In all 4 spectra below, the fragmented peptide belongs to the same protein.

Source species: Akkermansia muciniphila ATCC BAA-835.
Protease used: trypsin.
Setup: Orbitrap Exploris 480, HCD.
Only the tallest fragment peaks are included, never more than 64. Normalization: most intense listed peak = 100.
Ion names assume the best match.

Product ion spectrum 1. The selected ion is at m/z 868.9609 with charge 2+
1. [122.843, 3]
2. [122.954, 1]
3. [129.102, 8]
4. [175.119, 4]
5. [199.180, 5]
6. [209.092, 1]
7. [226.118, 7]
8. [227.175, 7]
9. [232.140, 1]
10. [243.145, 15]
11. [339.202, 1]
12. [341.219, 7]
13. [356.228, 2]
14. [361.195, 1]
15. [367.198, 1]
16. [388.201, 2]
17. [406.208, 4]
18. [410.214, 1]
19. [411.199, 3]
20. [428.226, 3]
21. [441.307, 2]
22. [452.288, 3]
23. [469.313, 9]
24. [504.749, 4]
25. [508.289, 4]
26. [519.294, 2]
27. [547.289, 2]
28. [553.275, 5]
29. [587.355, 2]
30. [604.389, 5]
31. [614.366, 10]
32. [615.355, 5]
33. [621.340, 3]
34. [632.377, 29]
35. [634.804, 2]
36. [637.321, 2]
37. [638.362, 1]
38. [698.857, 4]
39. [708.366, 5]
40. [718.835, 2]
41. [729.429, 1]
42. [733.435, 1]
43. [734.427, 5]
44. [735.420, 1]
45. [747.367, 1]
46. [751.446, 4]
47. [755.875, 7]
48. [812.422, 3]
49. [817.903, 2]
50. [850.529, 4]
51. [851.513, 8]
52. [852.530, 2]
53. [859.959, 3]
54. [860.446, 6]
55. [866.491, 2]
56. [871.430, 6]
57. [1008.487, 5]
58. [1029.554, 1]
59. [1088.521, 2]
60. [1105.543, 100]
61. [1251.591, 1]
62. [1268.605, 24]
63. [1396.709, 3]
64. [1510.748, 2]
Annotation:
y1: 175.119
y4: 508.289
y6: 708.366
y7: 871.430
y8: 1008.487
y8^2: 504.749
y9: 1105.543
y9^2: 553.275
y10: 1268.605
y10^2: 634.804
y11: 1396.709
y11^2: 698.857
y12: 1510.748
y12^2: 755.875
y13^2: 812.422
b2: 227.175
b3: 341.219
b4: 469.313
b5: 632.377
b6: 729.429
b7: 866.491
b8: 1029.554
y9-17: 1088.521
y12-17^2: 747.367
b4-17: 452.288
b5-18: 614.366
b5-17: 615.355
a2: 199.180
precursor-18^2: 859.959
precursor-17^2: 860.446
internal-NK: 243.145
internal-LNK: 356.228
internal-NKY: 406.208
internal-LNKY: 519.294
ID: LLNKYPHYAEAYVR
Estimated probability: 0.99

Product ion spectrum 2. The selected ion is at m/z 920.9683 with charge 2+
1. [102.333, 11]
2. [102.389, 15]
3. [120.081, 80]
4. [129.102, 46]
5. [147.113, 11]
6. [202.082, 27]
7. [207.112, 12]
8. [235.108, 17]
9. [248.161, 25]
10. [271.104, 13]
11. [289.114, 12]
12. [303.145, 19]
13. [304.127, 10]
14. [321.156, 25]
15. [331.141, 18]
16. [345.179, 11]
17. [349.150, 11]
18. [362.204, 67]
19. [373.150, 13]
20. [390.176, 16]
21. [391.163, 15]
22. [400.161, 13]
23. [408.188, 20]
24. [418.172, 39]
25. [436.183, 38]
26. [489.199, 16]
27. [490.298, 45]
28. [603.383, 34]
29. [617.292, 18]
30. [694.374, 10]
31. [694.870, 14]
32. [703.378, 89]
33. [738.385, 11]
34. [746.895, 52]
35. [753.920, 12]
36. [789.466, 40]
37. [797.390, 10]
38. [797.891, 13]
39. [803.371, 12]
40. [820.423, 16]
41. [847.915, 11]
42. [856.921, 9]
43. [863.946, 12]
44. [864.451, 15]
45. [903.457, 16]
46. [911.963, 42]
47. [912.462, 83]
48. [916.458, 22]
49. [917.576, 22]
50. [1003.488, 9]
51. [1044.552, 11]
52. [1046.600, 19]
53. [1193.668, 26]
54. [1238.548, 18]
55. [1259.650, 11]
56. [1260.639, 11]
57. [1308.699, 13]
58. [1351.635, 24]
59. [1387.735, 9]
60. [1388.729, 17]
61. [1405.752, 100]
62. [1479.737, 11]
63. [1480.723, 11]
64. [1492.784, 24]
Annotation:
y1: 147.113
y2: 248.161
y3: 362.204
y4: 490.298
y5: 603.383
y6: 789.466
y8: 1046.600
y9: 1193.668
y10: 1308.699
y11: 1405.752
y11^2: 703.378
y12: 1492.784
y12^2: 746.895
y13^2: 820.423
y14^2: 863.946
b3: 202.082
b4: 349.150
b5: 436.183
b11: 1238.548
b12: 1351.635
b13: 1479.737
b14^2: 797.390
b15^2: 847.915
y1-18: 129.102
y3-17: 345.179
y11-18: 1387.735
y11-17: 1388.729
y11-18^2: 694.374
y11-17^2: 694.870
y12-17^2: 738.385
b4-18: 331.141
b5-18: 418.172
a4: 321.156
a5: 408.188
precursor-18^2: 911.963
internal-SF-28: 207.112
internal-SF: 235.108
internal-PDFE: 489.199
internal-PDFEK: 617.292
internal-PDFEKW: 803.371
immonium F: 120.081
b14^2+i: 797.891
y14^2+i: 864.451
precursor-18^2+i: 912.462
ID: GGSFSPDFEKWLKNTK
Estimated probability: 0.99

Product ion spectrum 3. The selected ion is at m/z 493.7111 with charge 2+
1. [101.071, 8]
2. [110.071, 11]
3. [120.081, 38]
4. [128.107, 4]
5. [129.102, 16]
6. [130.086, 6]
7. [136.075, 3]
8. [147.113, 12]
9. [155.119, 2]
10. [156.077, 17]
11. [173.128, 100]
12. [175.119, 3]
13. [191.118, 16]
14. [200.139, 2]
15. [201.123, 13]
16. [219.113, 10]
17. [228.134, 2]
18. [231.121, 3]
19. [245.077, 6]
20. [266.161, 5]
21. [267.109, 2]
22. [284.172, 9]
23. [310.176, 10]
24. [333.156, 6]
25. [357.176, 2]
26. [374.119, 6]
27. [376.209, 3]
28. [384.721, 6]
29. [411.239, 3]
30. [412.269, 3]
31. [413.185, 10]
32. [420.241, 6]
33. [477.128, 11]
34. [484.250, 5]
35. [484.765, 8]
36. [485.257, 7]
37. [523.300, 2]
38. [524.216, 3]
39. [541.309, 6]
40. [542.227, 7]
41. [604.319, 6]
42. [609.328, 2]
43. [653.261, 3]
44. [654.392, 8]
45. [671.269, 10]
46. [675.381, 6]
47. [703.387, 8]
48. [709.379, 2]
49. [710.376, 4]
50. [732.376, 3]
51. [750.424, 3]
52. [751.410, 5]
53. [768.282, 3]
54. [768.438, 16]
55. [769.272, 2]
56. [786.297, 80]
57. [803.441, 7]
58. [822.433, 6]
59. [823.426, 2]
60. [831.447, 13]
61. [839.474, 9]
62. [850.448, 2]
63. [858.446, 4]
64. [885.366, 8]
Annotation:
y1: 147.113
y2: 310.176
y3: 413.185
y4: 542.227
y5: 671.269
y6: 786.297
y7: 885.366
b2: 201.123
y1-18: 129.102
y1-17: 130.086
y4-18: 524.216
y5-18: 653.261
y6-18: 768.282
y6-17: 769.272
a2: 173.128
internal-DE: 245.077
internal-DEE: 374.119
internal-DEEC: 477.128
immonium Y: 136.075
ID: TVDEECYK
Estimated probability: 0.99

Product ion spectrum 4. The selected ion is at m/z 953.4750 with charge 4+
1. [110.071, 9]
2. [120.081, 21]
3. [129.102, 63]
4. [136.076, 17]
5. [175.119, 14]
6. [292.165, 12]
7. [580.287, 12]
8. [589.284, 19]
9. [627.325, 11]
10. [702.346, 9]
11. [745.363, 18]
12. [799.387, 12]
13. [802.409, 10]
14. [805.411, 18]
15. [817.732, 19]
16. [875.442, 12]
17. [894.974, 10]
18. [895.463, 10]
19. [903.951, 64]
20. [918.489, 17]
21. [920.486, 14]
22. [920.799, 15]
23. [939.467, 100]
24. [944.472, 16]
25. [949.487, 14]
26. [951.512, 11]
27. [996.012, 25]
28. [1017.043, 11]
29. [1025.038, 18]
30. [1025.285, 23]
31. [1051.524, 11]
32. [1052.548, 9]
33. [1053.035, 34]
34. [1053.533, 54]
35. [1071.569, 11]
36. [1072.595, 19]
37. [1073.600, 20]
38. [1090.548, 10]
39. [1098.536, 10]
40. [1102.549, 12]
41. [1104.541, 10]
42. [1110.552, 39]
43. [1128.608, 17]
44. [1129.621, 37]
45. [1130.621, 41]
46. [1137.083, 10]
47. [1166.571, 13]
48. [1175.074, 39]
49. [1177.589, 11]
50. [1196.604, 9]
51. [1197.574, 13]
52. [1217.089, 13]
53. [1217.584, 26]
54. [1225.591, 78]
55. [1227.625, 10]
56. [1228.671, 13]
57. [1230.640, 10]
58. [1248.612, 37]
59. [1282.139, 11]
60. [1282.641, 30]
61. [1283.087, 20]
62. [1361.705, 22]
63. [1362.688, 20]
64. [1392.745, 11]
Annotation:
y1: 175.119
y11^2: 745.363
y13^2: 875.442
y14^2: 903.951
y15^2: 939.467
y16^2: 996.012
y17^2: 1053.035
y17^3: 702.346
y18^2: 1110.552
y19^2: 1175.074
y20^2: 1225.591
y21^2: 1282.139
b2: 292.165
b7: 805.411
b8: 918.489
b10: 1090.548
b11: 1177.589
b11^2: 589.284
b12: 1248.612
b13: 1361.705
y19-17^2: 1166.571
y20-17^2: 1217.089
b11-18^2: 580.287
immonium H: 110.071
immonium F: 120.081
immonium Y: 136.076
y17^2+i: 1053.533
y20-17^2+i: 1217.584
y21^2+i: 1282.641
ID: KYPTVSEIGDSAITEDNLAGFLHEYMYRHGQLR
Estimated probability: 0.99

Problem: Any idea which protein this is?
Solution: Uncharacterized protein (Amuc_2112, B2UPP3).

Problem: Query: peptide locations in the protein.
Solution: LLNKYPHYAEAYVR (264-277), GGSFSPDFEKWLKNTK (284-299), TVDEECYK (400-407), KYPTVSEIGDSAITEDNLAGFLHEYMYRHGQLR (427-459).

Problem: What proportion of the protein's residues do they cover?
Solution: 7% of the sequence (71 out of 969 residues).